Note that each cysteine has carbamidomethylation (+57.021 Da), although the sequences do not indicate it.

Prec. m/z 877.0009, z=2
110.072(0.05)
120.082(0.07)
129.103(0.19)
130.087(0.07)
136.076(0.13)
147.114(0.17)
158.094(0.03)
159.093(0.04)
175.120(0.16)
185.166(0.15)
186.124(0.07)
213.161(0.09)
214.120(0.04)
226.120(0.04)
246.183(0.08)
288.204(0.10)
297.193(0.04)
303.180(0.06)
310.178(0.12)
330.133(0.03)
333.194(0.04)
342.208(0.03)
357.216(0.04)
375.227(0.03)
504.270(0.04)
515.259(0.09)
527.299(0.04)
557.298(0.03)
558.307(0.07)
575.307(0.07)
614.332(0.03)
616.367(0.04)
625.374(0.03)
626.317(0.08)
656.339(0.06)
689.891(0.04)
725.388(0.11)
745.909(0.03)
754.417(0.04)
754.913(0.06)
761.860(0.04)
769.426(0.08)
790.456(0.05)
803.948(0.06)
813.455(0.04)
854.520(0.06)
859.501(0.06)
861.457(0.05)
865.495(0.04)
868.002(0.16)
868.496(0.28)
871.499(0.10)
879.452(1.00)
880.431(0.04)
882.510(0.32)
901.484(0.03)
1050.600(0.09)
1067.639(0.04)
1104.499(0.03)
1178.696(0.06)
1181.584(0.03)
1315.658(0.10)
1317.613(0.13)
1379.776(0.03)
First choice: QRLEEILPAKAEEVK
Probability correct: 0.98
Elemental formula: C77H133N21O25
Precursor mass error: +5.2 ppm
Backbone bonds with an ion: 10 of 14
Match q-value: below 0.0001
Source protein: Citrate synthase (CIT1, A0A1D8PSH3)
Position in protein: 34-48
Protein's organism: Candida albicans
Residues whose order the peaks leave open: Q1-E4, P8-A9
Annotated peaks:
110.072(0.05) n/a
120.082(0.07) n/a
129.103(0.19) y1-18
130.087(0.07) y1-17
136.076(0.13) n/a
147.114(0.17) y1
158.094(0.03) n/a
159.093(0.04) n/a
175.120(0.16) n/a
185.166(0.15) n/a
186.124(0.07) n/a
213.161(0.09) n/a
214.120(0.04) n/a
226.120(0.04) n/a
246.183(0.08) y2
288.204(0.10) n/a
297.193(0.04) internal PAK
303.180(0.06) n/a
310.178(0.12) n/a
330.133(0.03) internal AEE
333.194(0.04) n/a
342.208(0.03) n/a
357.216(0.04) y3-18
375.227(0.03) y3
504.270(0.04) y4
515.259(0.09) n/a
527.299(0.04) b4
557.298(0.03) y5-18
558.307(0.07) n/a
575.307(0.07) y5
614.332(0.03) n/a
616.367(0.04) b11-18(2+)
625.374(0.03) b11(2+)
626.317(0.08) internal PAKAEE
656.339(0.06) b5
689.891(0.04) b12(2+)
725.388(0.11) n/a
745.909(0.03) n/a
754.417(0.04) b13(2+)
754.913(0.06) b13(2+)+i
761.860(0.04) n/a
769.426(0.08) b6
790.456(0.05) n/a
803.948(0.06) b14(2+)
813.455(0.04) n/a
854.520(0.06) a7
859.501(0.06) n/a
861.457(0.05) n/a
865.495(0.04) n/a
868.002(0.16) parent-18(2+)
868.496(0.28) parent-17(2+)
871.499(0.10) y8
879.452(1.00) n/a
880.431(0.04) n/a
882.510(0.32) b7
901.484(0.03) n/a
1050.600(0.09) b9
1067.639(0.04) n/a
1104.499(0.03) n/a
1178.696(0.06) b10
1181.584(0.03) n/a
1315.658(0.10) n/a
1317.613(0.13) n/a
1379.776(0.03) n/a

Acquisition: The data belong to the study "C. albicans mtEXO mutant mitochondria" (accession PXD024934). Sampled organism(s): Candida albicans. The study examines how loss of the main mitochondrial RNA-degrading complex (mtEXO) changes the mitochondrial proteome of Candida albicans. Proteins from mitochondria isolated from mutant and control strains were compared by LC-MS/MS. The sample: material: isolated mitochondria; extract: FASP trypsin digest. Proteins were digested with trypsin. Data were collected with HCD fragmentation on LTQ Orbitrap Elite.